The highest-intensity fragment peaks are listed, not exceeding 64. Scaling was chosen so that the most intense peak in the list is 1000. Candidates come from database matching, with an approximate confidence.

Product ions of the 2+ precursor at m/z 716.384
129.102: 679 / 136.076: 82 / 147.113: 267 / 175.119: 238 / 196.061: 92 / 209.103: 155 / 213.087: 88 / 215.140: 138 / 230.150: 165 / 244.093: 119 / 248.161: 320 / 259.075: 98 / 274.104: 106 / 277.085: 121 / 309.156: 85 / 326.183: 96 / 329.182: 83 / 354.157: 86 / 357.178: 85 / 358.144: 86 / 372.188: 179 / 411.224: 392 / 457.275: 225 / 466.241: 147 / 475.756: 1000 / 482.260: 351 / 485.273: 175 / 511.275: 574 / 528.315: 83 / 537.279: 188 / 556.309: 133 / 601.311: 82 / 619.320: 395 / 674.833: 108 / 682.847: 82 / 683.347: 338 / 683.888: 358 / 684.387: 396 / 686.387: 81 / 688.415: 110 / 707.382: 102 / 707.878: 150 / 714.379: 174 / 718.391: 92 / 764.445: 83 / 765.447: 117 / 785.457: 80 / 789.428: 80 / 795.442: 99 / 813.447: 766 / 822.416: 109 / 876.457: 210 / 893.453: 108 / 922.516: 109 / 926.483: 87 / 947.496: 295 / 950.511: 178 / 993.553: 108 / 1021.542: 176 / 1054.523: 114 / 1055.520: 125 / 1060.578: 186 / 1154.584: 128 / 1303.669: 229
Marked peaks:
ion	m/z
y1-H2O	129.102
imm Y	136.076
y1	147.113
HA internal	209.103
y2-H2O	230.150
GGE internal	244.093
y2	248.161
ASAV internal	329.182
GGEL internal	357.178
b4	372.188
y3	411.224
a5	457.275
b10++	475.756
y4	482.260
b5	485.273
b11++	511.275
a6	528.315
b6	556.309
y5-H2O	601.311
y5	619.320
a8	686.387
precursor-H2O++	707.382
precursor-H2O++ isotope	707.878
b8	714.379
y6	718.391
a9	785.457
y7	789.428
b9-H2O	795.442
b9	813.447
y8	876.457
a10	922.516
y9	947.496
b10	950.511
a11	993.553
b11	1021.542
y10	1060.578
y13	1303.669
Proposed sequence: KGGELASAVHAYTK (firm, 99%)
Mods: none | Matched intensity: 69% | Backbone bonds with an ion: 11 of 13 | From protein: Gamma-tubulin complex component 3 (TUBGCP3, Q96CW5) | Location: 392-405

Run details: The sample comes from Homo sapiens. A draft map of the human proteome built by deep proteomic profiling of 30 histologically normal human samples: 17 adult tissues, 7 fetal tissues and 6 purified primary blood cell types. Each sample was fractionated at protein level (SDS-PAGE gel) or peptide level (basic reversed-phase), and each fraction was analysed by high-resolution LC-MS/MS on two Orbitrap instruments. Conditions of this sample: clinical group: histologically normal; time: fetal; material: ovary; extract: basic reversed-phase peptide fractionation; method: basic reversed-phase fractionation, LTQ Orbitrap Elite; fraction: 07. Protein digestion was performed with trypsin. The fragments were produced by HCD.